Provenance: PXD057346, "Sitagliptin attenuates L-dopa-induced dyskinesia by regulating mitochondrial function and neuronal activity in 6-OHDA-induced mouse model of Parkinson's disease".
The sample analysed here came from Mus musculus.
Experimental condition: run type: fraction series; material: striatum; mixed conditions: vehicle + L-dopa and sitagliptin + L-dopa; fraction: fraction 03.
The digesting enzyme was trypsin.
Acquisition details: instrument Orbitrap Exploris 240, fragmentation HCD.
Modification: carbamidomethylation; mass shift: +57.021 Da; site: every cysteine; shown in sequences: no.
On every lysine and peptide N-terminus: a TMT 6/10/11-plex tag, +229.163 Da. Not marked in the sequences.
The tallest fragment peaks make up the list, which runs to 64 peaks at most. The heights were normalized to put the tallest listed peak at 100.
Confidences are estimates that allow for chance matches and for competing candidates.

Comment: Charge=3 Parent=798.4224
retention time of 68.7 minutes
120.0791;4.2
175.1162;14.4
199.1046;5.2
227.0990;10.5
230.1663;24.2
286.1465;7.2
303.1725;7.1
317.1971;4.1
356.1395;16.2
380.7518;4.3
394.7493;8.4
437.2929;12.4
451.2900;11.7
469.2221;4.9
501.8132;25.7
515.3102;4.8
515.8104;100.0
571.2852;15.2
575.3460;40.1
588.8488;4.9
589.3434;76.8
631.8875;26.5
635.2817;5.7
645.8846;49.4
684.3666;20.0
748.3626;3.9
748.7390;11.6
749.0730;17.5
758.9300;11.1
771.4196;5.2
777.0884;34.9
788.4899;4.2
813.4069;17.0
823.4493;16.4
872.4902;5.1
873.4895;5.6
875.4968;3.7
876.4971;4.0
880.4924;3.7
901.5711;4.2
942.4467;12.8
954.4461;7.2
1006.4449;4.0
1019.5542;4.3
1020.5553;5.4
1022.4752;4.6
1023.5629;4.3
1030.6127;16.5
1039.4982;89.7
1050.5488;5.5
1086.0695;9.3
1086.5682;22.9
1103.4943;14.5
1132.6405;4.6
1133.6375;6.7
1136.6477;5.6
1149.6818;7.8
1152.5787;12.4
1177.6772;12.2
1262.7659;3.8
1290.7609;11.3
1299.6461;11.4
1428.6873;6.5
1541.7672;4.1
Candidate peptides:
1) SNKLEFLPEEIGQM[Oxidation]QR (prob. 0.99)
PTMs: oxidation on M14
Monoisotopic mass: 2392.2826 Da
Precursor mass error: -15.6 ppm
Share of listed intensity explained: 73%
Bond coverage: 12 of 15
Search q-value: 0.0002
Neutral mass: 2392.245 Da
Residues whose order the peaks leave open: N2-K3, G12-M14
Matched peaks: 175.1162 -> y1, 303.1725 -> y2, 635.2817 -> y5, 748.3626 -> y6, 1006.4449 -> y8, 1103.4943 -> y9, 317.1971 -> b1, 788.4899 -> b3, 394.7493 -> b3^2, 901.5711 -> b4, 451.2900 -> b4^2, 1030.6127 -> b5, 515.8104 -> b5^2, 1177.6772 -> b6, 589.3434 -> b6^2, 1290.7609 -> b7, 645.8846 -> b7^2, 758.9300 -> b9^2, 823.4493 -> b10^2, 286.1465 -> y2-NH3, 571.2852 -> y5-CH4SO, 684.3666 -> y6-CH4SO, 813.4069 -> y7-CH4SO, 942.4467 -> y8-CH4SO, 1039.4982 -> y9-CH4SO, 1152.5787 -> y10-CH4SO, 1299.6461 -> y11-CH4SO, 1428.6873 -> y12-CH4SO, 1541.7672 -> y13-CH4SO, 1149.6818 -> a6, 1262.7659 -> a7, 777.0884 -> prec-CH4SO^3, 199.1046 -> internal PE-CO, 227.0990 -> internal PE, 356.1395 -> internal PEE, 469.2221 -> internal LPEE, 120.0791 -> imm F, 230.1663 -> whole tag